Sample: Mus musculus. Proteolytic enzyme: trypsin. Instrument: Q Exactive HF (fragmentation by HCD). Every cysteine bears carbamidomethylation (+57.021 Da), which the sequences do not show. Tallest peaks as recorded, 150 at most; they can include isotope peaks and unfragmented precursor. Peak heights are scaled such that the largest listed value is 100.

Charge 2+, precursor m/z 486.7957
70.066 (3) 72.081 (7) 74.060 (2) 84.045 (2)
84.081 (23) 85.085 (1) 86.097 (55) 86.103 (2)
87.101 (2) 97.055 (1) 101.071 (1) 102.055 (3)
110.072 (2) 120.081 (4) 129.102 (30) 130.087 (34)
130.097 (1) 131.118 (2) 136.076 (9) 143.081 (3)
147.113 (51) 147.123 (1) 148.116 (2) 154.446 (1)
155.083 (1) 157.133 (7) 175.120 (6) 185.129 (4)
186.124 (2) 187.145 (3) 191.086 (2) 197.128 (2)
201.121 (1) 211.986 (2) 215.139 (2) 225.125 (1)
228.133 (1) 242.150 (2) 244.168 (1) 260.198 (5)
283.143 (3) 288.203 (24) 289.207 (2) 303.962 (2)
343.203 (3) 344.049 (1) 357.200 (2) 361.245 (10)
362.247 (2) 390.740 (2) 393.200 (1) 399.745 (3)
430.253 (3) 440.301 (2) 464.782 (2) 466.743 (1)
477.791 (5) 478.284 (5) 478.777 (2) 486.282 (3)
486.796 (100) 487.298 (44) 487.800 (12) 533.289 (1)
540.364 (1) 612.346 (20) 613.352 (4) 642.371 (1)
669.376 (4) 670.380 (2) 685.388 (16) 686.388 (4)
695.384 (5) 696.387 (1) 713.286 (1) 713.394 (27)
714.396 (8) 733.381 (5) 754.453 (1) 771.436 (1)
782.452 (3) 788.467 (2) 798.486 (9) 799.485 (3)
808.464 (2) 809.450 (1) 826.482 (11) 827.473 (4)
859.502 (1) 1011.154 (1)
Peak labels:
y1 +K	147.11
y2 +I	260.20
y3 +T	361.25
y5 +GD	533.29
y7 +VR	788.47
y8 +A	859.50
y8(2+)	430.25
b2 +LA	185.13
b4 +VR	440.30
b6 +GD	612.35
b7 +T	713.39
b7(2+)	357.20
b8 +I	826.48
y1-18	129.10
y1-17	130.09
y7-17	771.44
b7-18	695.38
b8-18	808.46
b8-17	809.45
a2	157.13
a8	798.49
precursor-18(2+)	477.79
precursor-17(2+)	478.28
precursor(2+)	486.80
internal TI-28	187.15
internal TI-18	197.13
internal TI	215.14
immonium V	72.08
immonium T	74.06
immonium K-17	84.08
immonium L/I	86.10
immonium K-17 13C	85.09
immonium L/I 13C	87.10
y1 13C	148.12
y3 13C	362.25
precursor(2+) 13C	487.30
precursor(2+) 13C2	487.80
b6 13C	613.35
b7-18 13C	696.39
b7 13C	714.40
a8 13C	799.49
Rank 1: LAVRGDTIK (confidence 99%)
Formula: C42H77N13O13; Mass error: +0.5 ppm; Share of listed intensity explained: 78%; Bonds covered: 6 of 8; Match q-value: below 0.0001; Protein: Titin (Ttn, A2ASS6)